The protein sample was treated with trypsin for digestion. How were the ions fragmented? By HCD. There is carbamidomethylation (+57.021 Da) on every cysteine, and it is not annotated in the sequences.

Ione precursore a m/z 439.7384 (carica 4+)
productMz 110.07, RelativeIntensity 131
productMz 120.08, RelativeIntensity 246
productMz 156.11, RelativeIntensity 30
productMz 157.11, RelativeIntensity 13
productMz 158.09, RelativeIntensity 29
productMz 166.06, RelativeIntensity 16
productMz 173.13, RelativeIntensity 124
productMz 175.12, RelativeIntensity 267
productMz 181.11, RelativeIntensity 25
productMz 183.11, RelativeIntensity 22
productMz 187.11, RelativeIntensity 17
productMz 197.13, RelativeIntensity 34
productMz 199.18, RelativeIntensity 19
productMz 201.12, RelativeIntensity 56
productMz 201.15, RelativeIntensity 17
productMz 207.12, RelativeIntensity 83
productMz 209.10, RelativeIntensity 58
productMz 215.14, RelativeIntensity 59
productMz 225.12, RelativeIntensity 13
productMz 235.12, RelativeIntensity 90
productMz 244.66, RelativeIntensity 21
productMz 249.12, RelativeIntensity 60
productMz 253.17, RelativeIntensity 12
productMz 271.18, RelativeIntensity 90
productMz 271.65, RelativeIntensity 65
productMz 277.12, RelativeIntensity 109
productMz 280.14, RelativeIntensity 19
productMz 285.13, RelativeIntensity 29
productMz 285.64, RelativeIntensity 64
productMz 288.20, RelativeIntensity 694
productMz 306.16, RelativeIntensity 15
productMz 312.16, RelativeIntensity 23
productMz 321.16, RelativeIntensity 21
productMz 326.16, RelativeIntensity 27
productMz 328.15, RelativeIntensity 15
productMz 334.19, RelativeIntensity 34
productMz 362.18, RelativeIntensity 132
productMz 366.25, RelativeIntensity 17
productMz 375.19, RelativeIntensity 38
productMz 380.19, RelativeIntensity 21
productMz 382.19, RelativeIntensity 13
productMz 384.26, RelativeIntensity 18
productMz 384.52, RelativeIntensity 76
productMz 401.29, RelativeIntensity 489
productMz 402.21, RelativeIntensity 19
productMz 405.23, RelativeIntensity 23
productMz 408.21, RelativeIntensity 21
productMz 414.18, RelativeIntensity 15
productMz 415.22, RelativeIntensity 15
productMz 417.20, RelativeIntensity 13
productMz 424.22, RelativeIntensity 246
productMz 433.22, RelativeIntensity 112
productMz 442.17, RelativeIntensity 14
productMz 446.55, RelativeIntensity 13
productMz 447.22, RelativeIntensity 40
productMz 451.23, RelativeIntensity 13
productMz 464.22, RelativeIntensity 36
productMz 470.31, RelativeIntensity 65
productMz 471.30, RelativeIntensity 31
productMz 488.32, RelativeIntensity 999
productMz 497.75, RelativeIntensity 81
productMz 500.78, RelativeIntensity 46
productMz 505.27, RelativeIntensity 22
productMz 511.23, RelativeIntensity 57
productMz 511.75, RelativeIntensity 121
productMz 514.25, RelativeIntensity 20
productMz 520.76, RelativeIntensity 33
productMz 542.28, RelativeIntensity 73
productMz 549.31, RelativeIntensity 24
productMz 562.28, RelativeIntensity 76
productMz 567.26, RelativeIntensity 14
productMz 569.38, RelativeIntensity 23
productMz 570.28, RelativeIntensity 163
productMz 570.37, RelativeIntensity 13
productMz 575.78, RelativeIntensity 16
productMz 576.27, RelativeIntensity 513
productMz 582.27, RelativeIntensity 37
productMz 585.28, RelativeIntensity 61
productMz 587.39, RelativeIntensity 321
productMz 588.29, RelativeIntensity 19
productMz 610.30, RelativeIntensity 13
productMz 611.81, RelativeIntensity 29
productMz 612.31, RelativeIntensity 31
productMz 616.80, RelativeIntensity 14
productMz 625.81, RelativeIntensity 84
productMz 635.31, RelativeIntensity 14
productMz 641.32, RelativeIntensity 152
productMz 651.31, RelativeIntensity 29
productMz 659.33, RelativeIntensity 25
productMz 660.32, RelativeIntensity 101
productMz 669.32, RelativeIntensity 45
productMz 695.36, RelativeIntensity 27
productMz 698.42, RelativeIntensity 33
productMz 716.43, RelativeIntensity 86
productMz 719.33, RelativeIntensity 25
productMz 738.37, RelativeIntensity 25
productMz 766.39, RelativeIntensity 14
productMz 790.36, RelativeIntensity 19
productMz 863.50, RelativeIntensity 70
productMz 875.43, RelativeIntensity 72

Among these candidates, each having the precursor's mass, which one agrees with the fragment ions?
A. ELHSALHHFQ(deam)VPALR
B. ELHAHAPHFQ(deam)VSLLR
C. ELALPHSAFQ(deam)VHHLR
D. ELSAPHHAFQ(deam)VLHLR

Answer: B

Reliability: 0.99
Interpreted peaks: 175.12 [y1] | 288.20 [y2] | 401.29 [y3] | 201.15 [y3++] | 488.32 [y4] | 244.66 [y4++] | 587.39 [y5] | 716.43 [y6] | 863.50 [y7] | 500.78 [y8++] | 334.19 [y8+++] | 549.31 [y9++] | 505.27 [y13+++] | 380.19 [b3] | 451.23 [b4] | 588.29 [b5] | 659.33 [b6] | 447.22 [b8++] | 520.76 [b9++] | 585.28 [b10++] | 157.11 [y1-H2O] | 158.09 [y1-NH3] | 271.18 [y2-NH3] | 384.26 [y3-NH3] | 470.31 [y4-H2O] | 569.38 [y5-H2O] | 698.42 [y6-H2O] | 225.12 [b2-H2O] | 362.18 [b3-H2O] | 433.22 [b4-H2O] | 570.28 [b5-H2O] | 285.64 [b5-H2O++] | 641.32 [b6-H2O] | 321.16 [b6-H2O++] | 738.37 [b7-H2O] | 875.43 [b8-H2O] | 511.75 [b9-H2O++] | 576.27 [b10-H2O++] | 625.81 [b11-H2O++] | 669.32 [b12-H2O++] | 215.14 [a2] | 173.13 [SL-CO internal] | 181.11 [HA-CO internal] | 183.11 [SL-H2O internal] | 187.11 [VS internal] | 201.12 [SL internal] | 207.12 [PH-CO internal] | 209.10 [HA internal] | 235.12 [PH internal] | 249.12 [FQ(deam)-CO internal] | 277.12 [FQ(deam) internal] | 280.14 [AHA internal] | 285.13 [HF internal] | 306.16 [HAP internal] | 382.19 [PHF internal] | 414.18 [HFQ(deam) internal] | 511.23 [PHFQ(deam) internal] | 610.30 [PHFQ(deam)V internal] | 110.07 [Imm-H] | 120.08 [Imm-F]